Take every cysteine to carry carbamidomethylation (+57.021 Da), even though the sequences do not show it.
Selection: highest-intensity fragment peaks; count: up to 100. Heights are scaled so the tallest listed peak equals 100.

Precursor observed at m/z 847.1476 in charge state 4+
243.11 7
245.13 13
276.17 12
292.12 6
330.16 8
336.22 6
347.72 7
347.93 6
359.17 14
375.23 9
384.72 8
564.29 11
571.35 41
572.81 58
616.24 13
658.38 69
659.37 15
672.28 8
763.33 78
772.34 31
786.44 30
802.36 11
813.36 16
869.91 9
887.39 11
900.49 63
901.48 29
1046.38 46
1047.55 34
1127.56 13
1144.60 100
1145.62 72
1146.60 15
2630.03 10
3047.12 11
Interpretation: [+42.0106]-CKPEDTACMTTLVTVEAEYPFNQSPVVTR [90%]
Mods: acetylation on the N-terminus; Elemental formula: C145H229N37O50S3; Calculated mass: 3384.5676 Da; Error: -1.9 ppm; Matched intensity: 54%; Bond coverage: 8 of 28; Protein's organism: Homo sapiens; Measured neutral mass: 3384.561 Da; Residues the ladder does not order: C1-Y19, P25-V26, T28-R29
Assignments: 243.11 = internal NQ | 245.13 = internal PF | 276.17 = y2 | 330.16 = internal TVE | 359.17 = internal PFN | 375.23 = y3 | 384.72 = y7-H2O++ | 564.29 = y10-NH3++ | 571.35 = y5 | 572.81 = y10++ | 658.38 = y6 | 786.44 = y7 | 900.49 = y8 | 1047.55 = y9 | 1144.60 = y10

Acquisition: Species of origin: Homo sapiens. Sample details: material: urine; method: MStern blot, Q Exactive, 75 min gradient, DDA. Proteolysis: trypsin. Which fragmentation method? HCD.